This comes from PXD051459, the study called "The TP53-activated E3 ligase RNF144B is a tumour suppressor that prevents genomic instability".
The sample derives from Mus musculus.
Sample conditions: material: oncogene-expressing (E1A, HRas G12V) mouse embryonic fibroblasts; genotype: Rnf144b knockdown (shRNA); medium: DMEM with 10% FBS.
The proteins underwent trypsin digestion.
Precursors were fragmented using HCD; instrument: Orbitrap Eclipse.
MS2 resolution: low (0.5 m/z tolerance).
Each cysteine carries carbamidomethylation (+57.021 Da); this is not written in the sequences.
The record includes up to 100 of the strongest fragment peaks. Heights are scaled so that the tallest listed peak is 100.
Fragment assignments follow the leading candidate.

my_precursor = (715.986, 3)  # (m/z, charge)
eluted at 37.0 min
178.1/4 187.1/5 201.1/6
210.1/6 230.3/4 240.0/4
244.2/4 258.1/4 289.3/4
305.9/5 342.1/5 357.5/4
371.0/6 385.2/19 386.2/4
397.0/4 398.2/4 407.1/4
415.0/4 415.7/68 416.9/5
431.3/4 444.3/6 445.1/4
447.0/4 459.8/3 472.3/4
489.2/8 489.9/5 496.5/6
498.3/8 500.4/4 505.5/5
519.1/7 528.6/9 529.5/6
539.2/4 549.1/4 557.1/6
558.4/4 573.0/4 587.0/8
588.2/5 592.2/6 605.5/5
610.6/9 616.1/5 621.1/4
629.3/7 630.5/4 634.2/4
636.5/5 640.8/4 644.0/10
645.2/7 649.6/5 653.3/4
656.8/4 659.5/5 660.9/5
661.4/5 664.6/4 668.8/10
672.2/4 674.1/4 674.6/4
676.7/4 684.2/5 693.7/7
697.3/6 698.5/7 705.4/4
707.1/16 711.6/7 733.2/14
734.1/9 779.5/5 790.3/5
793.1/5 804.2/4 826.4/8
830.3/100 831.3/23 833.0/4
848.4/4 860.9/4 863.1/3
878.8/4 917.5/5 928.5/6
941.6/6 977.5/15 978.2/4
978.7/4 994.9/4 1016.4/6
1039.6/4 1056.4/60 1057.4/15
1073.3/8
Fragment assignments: b3 = 385.2 | b3 iso1 = 386.2 | y6^2+ = 415.7 | y3 = 472.3 | y7^2+ = 489.2 | b9^2+ = 528.6 | b6 = 697.3 | b12^2+ = 707.1 | y5 = 733.2 | b7 = 826.4 | y6 = 830.3 | y6 iso1 = 831.3 | y7 = 977.5 | b9 = 1056.4 | b9 iso1 = 1057.4
Match: RVEPQSEDDLFPCTCHR [0.99]
Modified residues: only the fixed ones
Calculated mass: 2144.9368 Da
Intensity explained: 46%
Cleavages seen: 8 of 16
Neutral mass: 2144.936 Da